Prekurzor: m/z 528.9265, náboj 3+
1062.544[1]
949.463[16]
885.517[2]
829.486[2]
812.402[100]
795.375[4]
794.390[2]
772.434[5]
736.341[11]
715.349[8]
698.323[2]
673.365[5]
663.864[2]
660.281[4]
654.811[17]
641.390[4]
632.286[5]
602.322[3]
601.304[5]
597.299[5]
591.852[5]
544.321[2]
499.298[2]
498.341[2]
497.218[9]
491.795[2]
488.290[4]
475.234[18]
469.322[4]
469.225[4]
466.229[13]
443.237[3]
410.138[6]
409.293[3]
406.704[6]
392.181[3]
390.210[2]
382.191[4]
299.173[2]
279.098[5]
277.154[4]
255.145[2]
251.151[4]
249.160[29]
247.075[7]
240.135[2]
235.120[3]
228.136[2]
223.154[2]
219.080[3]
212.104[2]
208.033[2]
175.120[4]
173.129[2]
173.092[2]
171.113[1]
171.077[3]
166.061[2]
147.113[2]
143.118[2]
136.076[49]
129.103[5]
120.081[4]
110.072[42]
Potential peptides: none found
Precursor neutral mass: 1583.758 Da

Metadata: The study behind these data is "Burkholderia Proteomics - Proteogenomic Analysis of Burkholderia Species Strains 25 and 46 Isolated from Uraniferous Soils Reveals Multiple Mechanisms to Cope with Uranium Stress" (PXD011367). Species: Burkholderia sp. H5.7(2011). Sample conditions: strain: SRS-46; genome: SAMN08567954; material: cells; treatment: untreated (no uranium); dose: 0 µM uranium; time: 1 day; medium: 4 M medium with 0.04% yeast extract. Digestion protease: trypsin. The mass spectrometer was Q Exactive.